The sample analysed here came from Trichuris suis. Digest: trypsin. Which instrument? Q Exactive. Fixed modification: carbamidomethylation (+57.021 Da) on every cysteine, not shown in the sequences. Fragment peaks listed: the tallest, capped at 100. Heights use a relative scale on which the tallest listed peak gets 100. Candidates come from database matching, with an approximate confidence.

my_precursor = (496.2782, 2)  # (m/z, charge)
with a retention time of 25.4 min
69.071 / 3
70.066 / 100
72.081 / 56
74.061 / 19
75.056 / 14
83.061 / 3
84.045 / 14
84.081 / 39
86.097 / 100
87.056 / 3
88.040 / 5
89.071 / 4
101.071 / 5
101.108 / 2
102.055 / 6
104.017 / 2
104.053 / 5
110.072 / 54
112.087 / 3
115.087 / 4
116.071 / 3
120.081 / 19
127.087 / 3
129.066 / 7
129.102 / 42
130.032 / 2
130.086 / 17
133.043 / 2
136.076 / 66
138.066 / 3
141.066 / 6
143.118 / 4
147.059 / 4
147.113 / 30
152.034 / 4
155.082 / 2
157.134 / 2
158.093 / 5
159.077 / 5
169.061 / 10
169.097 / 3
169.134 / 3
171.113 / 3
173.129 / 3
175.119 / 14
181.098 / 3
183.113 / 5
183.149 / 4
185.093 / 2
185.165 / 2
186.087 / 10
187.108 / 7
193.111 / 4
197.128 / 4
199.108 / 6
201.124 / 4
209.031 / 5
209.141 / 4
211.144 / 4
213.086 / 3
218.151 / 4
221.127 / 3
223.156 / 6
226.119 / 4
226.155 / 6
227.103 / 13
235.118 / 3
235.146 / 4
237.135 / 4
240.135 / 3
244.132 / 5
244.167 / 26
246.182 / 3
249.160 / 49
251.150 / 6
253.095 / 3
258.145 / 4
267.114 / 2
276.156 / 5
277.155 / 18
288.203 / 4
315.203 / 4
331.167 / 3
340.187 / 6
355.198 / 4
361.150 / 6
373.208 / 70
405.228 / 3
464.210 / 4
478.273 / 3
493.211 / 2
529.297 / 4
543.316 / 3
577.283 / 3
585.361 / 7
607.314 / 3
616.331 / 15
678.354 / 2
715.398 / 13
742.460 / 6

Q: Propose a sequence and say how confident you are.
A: LYVSGVPEK
Confidence: 0.99

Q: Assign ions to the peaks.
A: 70.066 -> imm P | 72.081 -> imm V | 84.045 -> imm E-H2O | 84.081 -> imm K-NH3 | 86.097 -> imm L/I | 101.108 -> imm K | 102.055 -> imm E | 129.102 -> y(1)-H2O | 130.086 -> y(1)-NH3 | 136.076 -> imm Y | 147.113 -> y(1) | 169.097 -> internal VS-H2O | 169.134 -> internal VP-CO | 187.108 -> internal VS | 197.128 -> internal VP | 199.108 -> internal PE-CO | 226.119 -> internal VSG-H2O | 227.103 -> internal PE | 244.132 -> internal VSG | 249.160 -> a(2) | 258.145 -> y(2)-H2O | 276.156 -> y(2) | 277.155 -> b(2) | 355.198 -> y(3)-H2O | 373.208 -> y(3) | 529.297 -> y(5) | 616.331 -> y(6) | 715.398 -> y(7)

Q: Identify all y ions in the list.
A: y1, y2, y3, y5, y6 and y7.

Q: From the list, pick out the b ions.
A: b2.

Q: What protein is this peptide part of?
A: Galectin (M513_04814, A0A085MAM6), residues 191 to 199.

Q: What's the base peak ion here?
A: The peak at m/z 70.066 comes from imm P, that is, the immonium ion of proline.